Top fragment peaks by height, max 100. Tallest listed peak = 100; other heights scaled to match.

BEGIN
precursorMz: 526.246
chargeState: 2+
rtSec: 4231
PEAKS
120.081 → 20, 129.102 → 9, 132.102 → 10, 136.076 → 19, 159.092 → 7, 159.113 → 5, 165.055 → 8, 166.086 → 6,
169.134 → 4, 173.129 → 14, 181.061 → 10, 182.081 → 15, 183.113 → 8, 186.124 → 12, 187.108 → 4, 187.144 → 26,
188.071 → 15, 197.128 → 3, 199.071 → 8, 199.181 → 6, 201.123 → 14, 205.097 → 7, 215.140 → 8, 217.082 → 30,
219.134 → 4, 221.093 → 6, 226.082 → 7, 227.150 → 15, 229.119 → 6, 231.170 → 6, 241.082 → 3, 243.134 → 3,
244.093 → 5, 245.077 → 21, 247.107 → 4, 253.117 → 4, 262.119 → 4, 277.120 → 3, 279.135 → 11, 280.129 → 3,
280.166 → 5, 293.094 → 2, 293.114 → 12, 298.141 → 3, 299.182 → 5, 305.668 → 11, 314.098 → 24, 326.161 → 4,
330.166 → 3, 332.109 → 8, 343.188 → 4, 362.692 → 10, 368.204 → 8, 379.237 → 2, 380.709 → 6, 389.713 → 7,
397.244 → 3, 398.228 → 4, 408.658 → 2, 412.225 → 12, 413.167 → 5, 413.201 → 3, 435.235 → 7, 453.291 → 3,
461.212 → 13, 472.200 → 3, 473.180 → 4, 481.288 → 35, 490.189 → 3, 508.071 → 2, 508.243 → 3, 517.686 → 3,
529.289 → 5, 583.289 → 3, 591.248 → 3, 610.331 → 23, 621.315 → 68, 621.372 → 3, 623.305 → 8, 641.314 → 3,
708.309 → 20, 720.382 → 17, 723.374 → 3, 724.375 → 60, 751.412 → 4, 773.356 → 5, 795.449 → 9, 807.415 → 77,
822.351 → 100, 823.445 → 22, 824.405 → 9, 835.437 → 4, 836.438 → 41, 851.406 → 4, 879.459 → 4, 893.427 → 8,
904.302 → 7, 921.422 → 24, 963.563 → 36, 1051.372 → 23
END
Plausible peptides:
1. DESVWRPY, probability 99%
PTMs: none; From protein: Runt-related transcription factor 2 (RUNX2, Q13950); Residues: 514-521; Species: Homo sapiens; Residues the ladder does not order: D1-E2
Fragment annotation:
y6 807.42
y4 621.32
a2 217.08
b3-H2O 314.10
b2 245.08
imm Y 136.08
y5 720.38
y1 182.08
y2 279.14
b3 332.11
imm W 159.09
y3 435.24
int SVWR 529.29
b4-H2O 413.17
b6 773.36

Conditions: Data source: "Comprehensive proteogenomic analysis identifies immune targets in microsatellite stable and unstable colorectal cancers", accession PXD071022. This one is from Homo sapiens. Sample conditions: material: primary tumor tissue (large intestine); clinical group: colorectal adenocarcinoma; extract: HLA class I peptides (W6/32 immunoprecipitation). These are peptides measured without any protease digest. Data acquired on Orbitrap Ascend.